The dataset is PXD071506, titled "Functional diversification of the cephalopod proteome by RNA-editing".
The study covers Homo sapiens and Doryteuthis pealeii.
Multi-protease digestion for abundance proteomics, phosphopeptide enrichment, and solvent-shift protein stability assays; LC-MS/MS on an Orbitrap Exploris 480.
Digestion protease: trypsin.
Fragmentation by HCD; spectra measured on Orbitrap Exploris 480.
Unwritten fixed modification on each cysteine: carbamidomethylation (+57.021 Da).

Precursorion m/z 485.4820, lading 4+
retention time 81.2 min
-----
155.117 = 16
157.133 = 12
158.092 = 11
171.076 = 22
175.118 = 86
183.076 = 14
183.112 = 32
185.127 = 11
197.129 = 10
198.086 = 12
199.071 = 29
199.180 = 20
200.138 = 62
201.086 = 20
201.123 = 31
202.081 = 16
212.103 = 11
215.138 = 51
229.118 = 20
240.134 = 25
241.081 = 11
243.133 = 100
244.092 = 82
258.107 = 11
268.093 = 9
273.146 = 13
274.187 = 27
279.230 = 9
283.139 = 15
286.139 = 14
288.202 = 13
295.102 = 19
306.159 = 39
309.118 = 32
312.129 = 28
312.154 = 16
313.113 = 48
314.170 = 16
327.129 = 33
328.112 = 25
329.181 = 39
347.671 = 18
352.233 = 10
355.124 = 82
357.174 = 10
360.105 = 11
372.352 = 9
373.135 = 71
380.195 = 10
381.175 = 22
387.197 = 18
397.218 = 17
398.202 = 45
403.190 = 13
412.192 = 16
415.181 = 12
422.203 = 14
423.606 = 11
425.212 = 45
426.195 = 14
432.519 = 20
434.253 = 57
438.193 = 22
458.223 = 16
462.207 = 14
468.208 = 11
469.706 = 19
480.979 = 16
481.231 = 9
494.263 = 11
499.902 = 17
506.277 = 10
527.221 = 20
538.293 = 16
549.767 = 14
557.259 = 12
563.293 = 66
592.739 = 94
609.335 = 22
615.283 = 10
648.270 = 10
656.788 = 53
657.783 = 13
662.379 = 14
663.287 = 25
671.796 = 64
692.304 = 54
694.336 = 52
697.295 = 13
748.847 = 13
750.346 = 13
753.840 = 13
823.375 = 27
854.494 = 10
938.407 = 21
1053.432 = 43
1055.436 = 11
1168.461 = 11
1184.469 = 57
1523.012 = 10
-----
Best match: QSNILAKMN[Deamidated]DEMEKMR (0.99)
Mods: deamidation on N9 | Precursor neutral mass: 1937.899 Da
Fragment assignments:
y9^2+: 592.739
y1: 175.118
y4: 563.293
internal AK: 200.138
y9: 1184.469
y3: 434.253
y11^2+: 692.304
y10^2+: 656.788
y5: 694.336
b3-NH3: 313.113
b4-H2O: 425.212
y8: 1053.432
y2: 306.159
b2-NH3: 199.071
b3-H2O: 312.129
y6: 823.375
y10^3+: 438.193
b6-H2O: 609.335
y7: 938.407
y8^2+: 527.221
y7^2+: 469.706
y5^2+: 347.671
internal SN: 202.081
b5-H2O: 538.293
prec-H2O^4+: 480.979
y6^2+: 412.192
b4-NH3: 426.195
b10-H2O^2+: 549.767
y4-H2O^2+: 273.146
y12^2+: 748.847
y6-H2O^2+: 403.190
b2-H2O: 198.086
internal LA-CO: 157.133
internal N[Deamidated]DE: 360.105
y1-NH3: 158.092
internal LA: 185.127
y10-NH3^2+: 648.270
prec-H2O^4+ isotope: 481.231